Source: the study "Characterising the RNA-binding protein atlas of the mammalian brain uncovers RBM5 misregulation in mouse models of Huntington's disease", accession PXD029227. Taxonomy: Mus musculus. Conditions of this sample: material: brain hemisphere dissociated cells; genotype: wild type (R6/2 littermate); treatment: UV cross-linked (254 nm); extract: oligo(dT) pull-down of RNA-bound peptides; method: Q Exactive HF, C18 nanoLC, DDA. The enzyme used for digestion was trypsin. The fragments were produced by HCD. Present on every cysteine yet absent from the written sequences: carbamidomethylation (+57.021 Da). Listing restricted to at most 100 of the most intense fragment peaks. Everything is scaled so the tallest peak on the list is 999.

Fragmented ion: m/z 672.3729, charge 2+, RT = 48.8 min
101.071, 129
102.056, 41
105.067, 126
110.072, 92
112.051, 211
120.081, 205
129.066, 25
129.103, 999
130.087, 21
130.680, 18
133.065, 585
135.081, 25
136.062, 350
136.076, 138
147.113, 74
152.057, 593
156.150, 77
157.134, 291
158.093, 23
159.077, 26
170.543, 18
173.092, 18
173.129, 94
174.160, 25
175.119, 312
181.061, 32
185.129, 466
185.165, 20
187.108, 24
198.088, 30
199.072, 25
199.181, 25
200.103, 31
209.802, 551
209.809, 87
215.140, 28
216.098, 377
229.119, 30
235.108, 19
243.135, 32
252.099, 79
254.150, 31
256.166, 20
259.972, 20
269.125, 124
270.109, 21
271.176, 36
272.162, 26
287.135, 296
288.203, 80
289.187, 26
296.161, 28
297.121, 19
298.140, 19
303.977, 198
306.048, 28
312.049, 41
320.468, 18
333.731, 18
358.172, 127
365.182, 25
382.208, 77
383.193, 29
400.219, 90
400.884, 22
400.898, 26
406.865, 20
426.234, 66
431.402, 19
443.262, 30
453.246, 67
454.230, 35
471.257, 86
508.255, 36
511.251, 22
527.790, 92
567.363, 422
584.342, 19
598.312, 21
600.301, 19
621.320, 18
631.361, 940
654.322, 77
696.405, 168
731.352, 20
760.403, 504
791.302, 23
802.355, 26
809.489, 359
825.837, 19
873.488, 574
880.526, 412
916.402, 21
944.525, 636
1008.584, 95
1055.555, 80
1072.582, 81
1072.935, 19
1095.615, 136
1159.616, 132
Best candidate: LASQALEPM(ox)VLR (prob. 99%)
Formula: C58H102N16O18S
Theoretical neutral mass: 1342.7279 Da
Error: +2.5 ppm
Matched intensity: 54%
Backbone bonds with an ion: 8 of 11
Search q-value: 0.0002
Species: Mus musculus
Neutral mass: 1342.731 Da
Fragment ions: 175.119 = y1, 288.203 = y2, 631.361 = y5, 760.403 = y6, 873.488 = y7, 944.525 = y8, 1072.582 = y9, 1159.616 = y10, 185.129 = b2, 272.162 = b3, 400.219 = b4, 471.257 = b5, 584.342 = b6, 158.093 = y1-NH3, 271.176 = y2-NH3, 567.363 = y5-CH4SO, 696.405 = y6-CH4SO, 809.489 = y7-CH4SO, 880.526 = y8-CH4SO, 1008.584 = y9-CH4SO, 1055.555 = y9-NH3, 527.790 = y9-H2O++, 1095.615 = y10-CH4SO, 254.150 = b3-H2O, 382.208 = b4-H2O, 383.193 = b4-NH3, 453.246 = b5-H2O, 454.230 = b5-NH3, 157.134 = a2, 443.262 = a5, 269.125 = int(ASQ-H2O), 287.135 = int(ASQ), 358.172 = int(ASQA), 101.071 = imm. Q, 102.056 = imm. E